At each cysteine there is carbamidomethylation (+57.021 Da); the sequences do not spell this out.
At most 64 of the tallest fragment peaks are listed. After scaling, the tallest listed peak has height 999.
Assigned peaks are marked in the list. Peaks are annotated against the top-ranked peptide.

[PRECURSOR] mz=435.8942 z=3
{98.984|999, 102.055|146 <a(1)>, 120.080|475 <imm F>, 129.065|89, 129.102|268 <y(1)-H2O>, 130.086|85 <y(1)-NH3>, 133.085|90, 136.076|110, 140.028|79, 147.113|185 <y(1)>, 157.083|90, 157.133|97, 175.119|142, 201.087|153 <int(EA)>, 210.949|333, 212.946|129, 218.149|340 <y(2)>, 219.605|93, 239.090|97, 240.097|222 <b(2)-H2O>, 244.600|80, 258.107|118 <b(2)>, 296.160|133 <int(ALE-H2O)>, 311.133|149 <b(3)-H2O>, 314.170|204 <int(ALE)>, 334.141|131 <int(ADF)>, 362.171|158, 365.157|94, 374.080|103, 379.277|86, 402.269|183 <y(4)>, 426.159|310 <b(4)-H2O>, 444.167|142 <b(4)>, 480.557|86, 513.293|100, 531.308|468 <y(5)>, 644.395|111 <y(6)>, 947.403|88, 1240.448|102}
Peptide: EQADFALEALAK
Confidence: 50%
Alternatives: EQADFAIEALAK [50%]
Observed mass: 1304.661 Da

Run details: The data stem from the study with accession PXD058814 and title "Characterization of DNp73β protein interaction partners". This sample is of Homo sapiens origin. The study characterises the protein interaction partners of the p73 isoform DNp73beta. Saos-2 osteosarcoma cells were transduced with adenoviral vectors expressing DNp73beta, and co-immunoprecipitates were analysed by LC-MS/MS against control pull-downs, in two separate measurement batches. The sample: strain: Saos-2; material: cells; extract: co-immunoprecipitate. Digestion: trypsin. Mass spectrometer Q Exactive HF, fragmentation HCD.